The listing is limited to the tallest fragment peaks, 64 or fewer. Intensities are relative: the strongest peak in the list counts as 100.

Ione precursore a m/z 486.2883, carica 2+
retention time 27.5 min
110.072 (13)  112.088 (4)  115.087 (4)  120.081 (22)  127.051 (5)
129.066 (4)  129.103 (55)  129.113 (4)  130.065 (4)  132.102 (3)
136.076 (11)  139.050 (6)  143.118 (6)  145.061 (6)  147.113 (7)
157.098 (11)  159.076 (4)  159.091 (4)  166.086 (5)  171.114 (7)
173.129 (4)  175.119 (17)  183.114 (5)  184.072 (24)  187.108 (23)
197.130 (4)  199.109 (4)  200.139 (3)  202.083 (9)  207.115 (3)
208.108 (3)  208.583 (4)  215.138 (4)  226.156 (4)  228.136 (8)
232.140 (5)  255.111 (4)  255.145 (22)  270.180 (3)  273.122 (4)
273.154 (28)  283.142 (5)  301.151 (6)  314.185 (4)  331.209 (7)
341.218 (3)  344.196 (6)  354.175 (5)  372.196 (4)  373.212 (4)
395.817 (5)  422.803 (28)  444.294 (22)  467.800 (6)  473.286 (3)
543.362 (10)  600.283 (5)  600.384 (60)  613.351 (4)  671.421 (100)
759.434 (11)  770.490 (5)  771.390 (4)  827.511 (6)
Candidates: {"GSGVAGVIVGR": "almost certain"}
Modifications: none | Chemical formula: C41H74N14O13 | Bonds covered: 9 of 10 | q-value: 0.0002 | Stretches of unproven order: G1-S2
Ions assigned: y7 = 671.421; y6 = 600.384; internal GV-CO = 129.103; a4 = 273.154; b3-H2O = 184.072; y4 = 444.294; y1 = 175.119; internal GV = 157.098; y5 = 543.362; b3 = 202.083; internal GVA = 228.136; internal VA = 171.114; y3 = 331.209; b2 = 145.061; b4 = 301.151; y9 = 827.511; internal VA-CO = 143.118; b5-H2O = 354.175; b2-H2O = 127.051; y2 = 232.140; b4-H2O = 283.142; y8 = 770.490; imm(R) = 129.113; imm(R-NH3) = 112.088; y3-NH3 = 314.185; internal AG = 129.066; internal GVI = 270.180; internal AGVI = 341.218

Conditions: Cleaved with trypsin. The instrument was Q Exactive, and the fragmentation method was HCD.